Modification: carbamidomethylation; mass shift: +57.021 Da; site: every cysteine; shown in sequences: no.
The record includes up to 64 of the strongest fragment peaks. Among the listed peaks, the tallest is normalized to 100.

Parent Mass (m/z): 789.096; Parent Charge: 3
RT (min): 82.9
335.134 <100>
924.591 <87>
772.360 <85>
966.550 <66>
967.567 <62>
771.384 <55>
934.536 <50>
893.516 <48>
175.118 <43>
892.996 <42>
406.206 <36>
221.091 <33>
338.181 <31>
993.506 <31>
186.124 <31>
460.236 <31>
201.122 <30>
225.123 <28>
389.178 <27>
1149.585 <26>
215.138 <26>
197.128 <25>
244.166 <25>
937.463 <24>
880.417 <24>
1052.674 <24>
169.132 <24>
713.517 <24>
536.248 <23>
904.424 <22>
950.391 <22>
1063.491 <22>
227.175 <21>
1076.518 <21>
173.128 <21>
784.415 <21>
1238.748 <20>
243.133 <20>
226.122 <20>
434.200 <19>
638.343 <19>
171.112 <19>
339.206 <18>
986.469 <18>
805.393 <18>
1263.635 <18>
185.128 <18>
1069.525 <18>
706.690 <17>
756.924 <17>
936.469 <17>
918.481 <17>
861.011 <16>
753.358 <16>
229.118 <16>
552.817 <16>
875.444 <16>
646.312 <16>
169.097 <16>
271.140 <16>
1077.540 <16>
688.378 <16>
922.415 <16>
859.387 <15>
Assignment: YGNVFSLQM(ox)AWKPVVVVNGLK
Estimated confidence: highly likely
Not ruled out: none
Modifications: oxidation on M9; Elemental formula: C111H173N27O28S; Calculated mass: 2364.2664 Da; Backbone bonds with an ion: 8 of 20; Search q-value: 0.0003; From protein: Cytochrome P450 2D26 (Cyp2d26, Q8CIM7); Protein positions: 68-88; Taxon: Mus musculus; Observed mass: 2364.266 Da
Peak assignments: 924.591: y9; 1052.674: y10 +K; 1238.748: y11 +W; 892.996: y16^2; 966.550: y17^2 +F; 221.091: b2 +YG; 335.134: b3 +N; 434.200: b4 +V; 918.481: b16^2; 861.011: y16-64^2; 934.536: y17-64^2; 406.206: a4; 271.140: internal GNV

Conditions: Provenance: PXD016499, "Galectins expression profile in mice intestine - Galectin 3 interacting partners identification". The material is from Mus musculus. Experimental condition: strain: C57BL/6; material: jejunum enterocytes. Digestion: trypsin. Fragmentation used: HCD.